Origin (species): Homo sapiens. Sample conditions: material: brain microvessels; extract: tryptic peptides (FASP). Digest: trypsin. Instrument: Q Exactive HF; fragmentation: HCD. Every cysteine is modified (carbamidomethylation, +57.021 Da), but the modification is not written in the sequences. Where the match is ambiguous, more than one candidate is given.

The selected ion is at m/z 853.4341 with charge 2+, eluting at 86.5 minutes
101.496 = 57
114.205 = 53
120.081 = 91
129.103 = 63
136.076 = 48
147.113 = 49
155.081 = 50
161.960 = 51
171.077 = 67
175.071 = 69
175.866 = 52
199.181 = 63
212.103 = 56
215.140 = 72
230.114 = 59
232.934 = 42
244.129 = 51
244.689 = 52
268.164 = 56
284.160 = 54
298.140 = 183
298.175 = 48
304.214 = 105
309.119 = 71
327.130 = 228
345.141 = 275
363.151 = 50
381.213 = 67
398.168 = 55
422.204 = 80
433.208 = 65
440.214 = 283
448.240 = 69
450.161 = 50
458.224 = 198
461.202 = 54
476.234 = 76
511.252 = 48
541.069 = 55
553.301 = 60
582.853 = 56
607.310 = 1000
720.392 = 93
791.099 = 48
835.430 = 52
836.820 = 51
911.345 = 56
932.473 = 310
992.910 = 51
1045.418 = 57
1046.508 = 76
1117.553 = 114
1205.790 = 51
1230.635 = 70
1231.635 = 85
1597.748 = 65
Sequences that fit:
#1 SSSTIIANPDIPEAYK	99%
Formula: C75H120N18O27
Theoretical neutral mass: 1704.8570 Da
Mass error: -2.0 ppm
Explained intensity: 66%
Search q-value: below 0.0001
Identified fragments:
- y1-H2O, 129.103
- Y immonium, 136.076
- y1, 147.113
- b2, 175.071
- int NP, 212.103
- int TI, 215.140
- int PEA, 298.140
- int NPD, 327.130
- b4-H2O, 345.141
- b4, 363.151
- y3, 381.213
- int ANPD, 398.168
- int NPDI, 440.214
- a5, 448.240
- b5-H2O, 458.224
- int PEAY, 461.202
- b5, 476.234
- y5, 607.310
- y6, 720.392
- y8, 932.473
- y9, 1046.508
- y10, 1117.553
- y11, 1230.635
- y11 iso1, 1231.635